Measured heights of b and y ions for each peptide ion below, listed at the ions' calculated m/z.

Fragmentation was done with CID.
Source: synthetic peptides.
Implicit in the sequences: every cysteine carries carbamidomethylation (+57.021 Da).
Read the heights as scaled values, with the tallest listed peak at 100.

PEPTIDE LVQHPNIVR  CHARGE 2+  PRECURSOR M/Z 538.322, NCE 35
175.119, 3 = y1
213.160, 6 = b2
251.161, 1 = y4^2
274.187, 4 = y2
288.169, 1 = b5^2
299.687, 1 = y5^2
341.218, 8 = b3
345.190, 1 = b6^2
368.217, 13 = y6^2
387.271, 1 = y3
401.732, 1 = b7^2
432.246, 17 = y7^2
451.266, 3 = b8^2
478.277, 26 = b4
481.780, 16 = y8^2
501.314, 3 = y4
575.330, 1 = b5
598.367, 100 = y5
689.373, 1 = b6
735.426, 51 = y6
802.457, 4 = b7
863.485, 21 = y7
901.525, 7 = b8
962.553, 1 = y8

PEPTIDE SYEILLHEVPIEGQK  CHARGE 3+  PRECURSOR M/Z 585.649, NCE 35
251.103, 8 = b2
275.171, 1 = y2
332.193, 2 = y3
336.190, 26 = y6^2
380.145, 4 = b3
385.724, 1 = y7^2
428.732, 2 = b7^2
450.245, 1 = y8^2
461.235, 4 = y4
493.229, 12 = b4
493.253, 12 = b8^2
518.775, 4 = y9^2
542.787, 73 = b9^2
574.320, 8 = y5
575.317, 10 = y10^2
606.313, 4 = b5
631.859, 5 = y11^2
647.856, 1 = b11^2
671.372, 100 = y6
688.401, 19 = y12^2
712.377, 2 = b12^2
719.397, 3 = b6
752.922, 72 = y13^2
770.441, 1 = y7
834.454, 2 = y14^2
856.456, 3 = b7
899.483, 1 = y8
985.499, 19 = b8
1084.567, 14 = b9
1294.704, 1 = b11

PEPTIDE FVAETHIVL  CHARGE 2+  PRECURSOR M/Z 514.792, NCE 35
231.170, 5 = y2
241.160, 1 = y4^2
247.144, 30 = b2
318.181, 5 = b3
343.169, 1 = b6^2
344.254, 2 = y3
356.205, 2 = y6^2
391.724, 3 = y7^2
399.711, 11 = b7^2
441.258, 2 = y8^2
447.224, 5 = b4
449.245, 83 = b8^2
481.313, 3 = y4
548.271, 1 = b5
582.361, 7 = y5
685.330, 2 = b6
711.404, 8 = y6
782.441, 100 = y7
798.414, 29 = b7
881.509, 2 = y8
897.483, 45 = b8

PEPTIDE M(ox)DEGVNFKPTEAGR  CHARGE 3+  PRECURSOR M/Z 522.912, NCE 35
152.092, 1 = y3^2
175.119, 2 = y1
232.140, 1 = y2
263.070, 6 = b2
267.138, 1 = y5^2
303.178, 3 = y3
315.664, 5 = y6^2
379.711, 3 = y7^2
392.112, 5 = b3
432.220, 3 = y4
449.134, 2 = b4
453.246, 5 = y8^2
469.208, 1 = b8^2
510.267, 23 = y9^2
517.734, 4 = b9^2
533.268, 1 = y5
548.202, 2 = b5
559.801, 3 = y10^2
568.258, 1 = b10^2
588.312, 27 = y11^2
630.321, 20 = y6
652.833, 23 = y12^2
662.245, 100 = b6
668.298, 2 = b12^2
710.347, 15 = y13^2
758.416, 1 = y7
809.313, 3 = b7
905.484, 1 = y8
937.408, 1 = b8
1034.461, 1 = b9

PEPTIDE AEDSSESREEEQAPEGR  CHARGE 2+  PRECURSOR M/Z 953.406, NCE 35
316.114, 1 = b3
403.146, 1 = b4
458.212, 7 = y8^2
458.236, 7 = y4
496.202, 1 = b9^2
522.733, 1 = y9^2
529.273, 8 = y5
625.244, 1 = b11^2
644.300, 25 = y11^2
657.331, 13 = y6
689.274, 1 = b12^2
708.821, 2 = y12^2
752.337, 3 = y13^2
786.374, 13 = y7
795.853, 100 = y14^2
853.367, 35 = y15^2
862.354, 4 = b8
915.417, 8 = y8
991.396, 4 = b9
1044.459, 6 = y9
1120.439, 10 = b10
1249.481, 11 = b11
1287.592, 1 = y11
1377.540, 4 = b12
1416.635, 1 = y12
1448.577, 8 = b13
1545.630, 1 = b14
1674.672, 9 = b15
1705.726, 1 = y15
1731.694, 3 = b16

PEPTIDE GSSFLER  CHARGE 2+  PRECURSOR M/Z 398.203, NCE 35
145.061, 23 = b2
175.119, 15 = y1
232.093, 4 = b3
282.661, 1 = y4^2
304.162, 39 = y2
326.177, 61 = y5^2
369.693, 30 = y6^2
379.161, 25 = b4
417.246, 82 = y3
492.245, 20 = b5
564.314, 55 = y4
621.288, 16 = b6
651.346, 100 = y5

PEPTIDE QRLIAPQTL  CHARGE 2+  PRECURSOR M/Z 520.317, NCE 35
233.150, 9 = y2
256.171, 1 = b4^2
285.167, 2 = b2
340.216, 1 = b6^2
361.208, 2 = y3
398.251, 7 = b3
404.245, 4 = b7^2
454.769, 52 = b8^2
456.287, 3 = y8^2
458.261, 37 = y4
511.335, 100 = b4
529.298, 12 = y5
582.372, 42 = b5
642.382, 1 = y6
679.425, 1 = b6
755.466, 2 = y7
807.484, 16 = b7
908.531, 2 = b8
911.567, 1 = y8

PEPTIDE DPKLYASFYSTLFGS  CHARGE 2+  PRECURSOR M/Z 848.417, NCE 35
310.140, 7 = y3
341.182, 3 = b3
388.203, 1 = b7^2
423.224, 4 = y4
454.266, 6 = b4
524.271, 4 = y5
543.269, 2 = b9^2
586.785, 1 = b10^2
611.304, 12 = y6
617.329, 20 = b5
637.309, 3 = b11^2
688.366, 34 = b6
693.851, 12 = b12^2
742.377, 2 = y13^2
767.385, 100 = b13^2
774.367, 19 = y7
775.398, 26 = b7
790.903, 19 = y14^2
795.896, 48 = b14^2
921.435, 9 = y8
922.467, 27 = b8
1008.467, 13 = y9
1079.504, 13 = y10
1085.530, 29 = b9
1172.562, 7 = b10
1242.568, 5 = y11
1273.610, 8 = b11
1355.652, 2 = y12
1386.694, 28 = b12
1483.747, 1 = y13
1533.762, 2 = b13
1590.784, 1 = b14

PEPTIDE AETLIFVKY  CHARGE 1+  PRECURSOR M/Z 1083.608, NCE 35
302.135, 1 = b3
310.176, 11 = y2
409.245, 10 = y3
415.219, 24 = b4
528.303, 54 = b5
556.313, 95 = y4
669.397, 23 = y5
675.371, 84 = b6
774.440, 100 = b7
782.481, 9 = y6
883.529, 41 = y7
902.535, 19 = b8
1012.571, 1 = y8

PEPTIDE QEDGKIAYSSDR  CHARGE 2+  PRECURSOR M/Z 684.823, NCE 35
258.108, 7 = b2
290.146, 10 = y2
349.659, 2 = y6^2
373.135, 6 = b3
377.178, 13 = y3
406.201, 3 = y7^2
430.157, 6 = b4
453.222, 3 = b8^2
464.210, 37 = y4
470.248, 7 = y8^2
498.759, 34 = y9^2
540.254, 25 = b10^2
556.273, 24 = y10^2
558.252, 20 = b5
597.767, 10 = b11^2
627.273, 66 = y5
671.336, 12 = b6
698.310, 100 = y6
742.373, 10 = b7
811.394, 78 = y7
905.436, 10 = b8
939.489, 5 = y8
992.468, 3 = b9
996.511, 34 = y9
1079.500, 9 = b10
1111.538, 20 = y10
1194.527, 17 = b11
1240.580, 10 = y11

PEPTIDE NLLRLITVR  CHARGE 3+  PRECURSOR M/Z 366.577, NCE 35
175.119, 1 = y1
188.121, 1 = y3^2
228.134, 11 = b2
244.663, 1 = y4^2
249.163, 1 = b4^2
274.187, 1 = y2
301.205, 1 = y5^2
305.705, 1 = b5^2
341.218, 4 = b3
375.235, 13 = y3
379.256, 4 = y6^2
412.771, 1 = b7^2
435.798, 100 = y7^2
462.305, 1 = b8^2
488.319, 1 = y4
492.340, 4 = y8^2
497.319, 8 = b4
601.403, 1 = y5
610.404, 1 = b5
723.488, 1 = b6
870.588, 1 = y7

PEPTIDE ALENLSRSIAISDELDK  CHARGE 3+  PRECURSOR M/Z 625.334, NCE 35
185.128, 2 = b2
262.140, 4 = y2
310.150, 1 = y5^2
314.171, 2 = b3
353.666, 1 = y6^2
375.224, 3 = y3
392.719, 4 = b7^2
410.208, 8 = y7^2
428.214, 7 = b4
436.235, 14 = b8^2
445.727, 9 = y8^2
492.777, 36 = b9^2
502.269, 3 = y9^2
504.266, 3 = y4
528.296, 67 = b10^2
541.298, 5 = b5
545.785, 1 = y10^2
584.838, 48 = b11^2
619.293, 15 = y5
628.354, 1 = b12^2
667.352, 12 = y12^2
685.867, 3 = b13^2
706.325, 57 = y6
723.894, 3 = y13^2
750.389, 3 = b14^2
780.915, 7 = y14^2
784.431, 4 = b7
806.931, 10 = b15^2
819.409, 43 = y7
845.436, 24 = y15^2
864.444, 19 = b16^2
871.463, 18 = b8
890.447, 100 = y8
901.978, 1 = y16^2
984.547, 14 = b9
1003.531, 9 = y9
1055.584, 15 = b10
1090.563, 2 = y10
1168.668, 3 = b11
1255.700, 1 = b12
1499.770, 1 = b14

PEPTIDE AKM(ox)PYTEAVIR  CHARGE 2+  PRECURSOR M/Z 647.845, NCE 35
200.139, 9 = b2
288.203, 1 = y2
294.179, 1 = y5^2
304.149, 1 = b5^2
347.175, 15 = b3
387.271, 1 = y3
419.194, 1 = b7^2
426.235, 1 = y7^2
444.228, 1 = b4
454.713, 1 = b8^2
458.309, 4 = y4
474.761, 1 = y8^2
504.247, 1 = b9^2
548.279, 29 = y9^2
587.351, 3 = y5
607.291, 4 = b5
612.326, 5 = y10^2
688.399, 4 = y6
708.339, 1 = b6
837.381, 1 = b7
851.462, 3 = y7
908.418, 1 = b8
948.515, 100 = y8
1007.487, 1 = b9
1095.550, 23 = y9
1120.571, 2 = b10
1223.645, 1 = y10